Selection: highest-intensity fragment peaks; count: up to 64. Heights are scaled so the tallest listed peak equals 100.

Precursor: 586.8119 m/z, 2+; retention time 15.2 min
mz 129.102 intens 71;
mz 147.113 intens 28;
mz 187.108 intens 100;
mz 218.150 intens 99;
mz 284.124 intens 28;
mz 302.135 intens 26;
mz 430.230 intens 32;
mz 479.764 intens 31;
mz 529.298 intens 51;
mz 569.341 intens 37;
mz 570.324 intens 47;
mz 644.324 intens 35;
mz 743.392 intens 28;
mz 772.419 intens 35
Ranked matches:
- DVSVKDVPDAK: 0.99
PTMs: none | Formula: C50H85N13O19 | Calculated mass: 1171.6085 Da | Precursor error: +0.7 ppm | Intensity explained: 87% | Bond coverage: 8 of 10 | Stretches of unproven order: D1-V2, P8-D9
Annotation: {"y1-H2O": 129.102, "y1": 147.113, "a2": 187.108, "y2": 218.150, "b3-H2O": 284.124, "b3": 302.135, "y4": 430.230, "y9++": 479.764, "b5": 529.298, "b6": 644.324, "b7": 743.392, "y7": 772.419}

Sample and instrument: Sample details: material: biological traces on historical clothing; extract: SDS-PAGE single band, trypsin digest. enzyme=trypsin. Measured on Orbitrap Astral.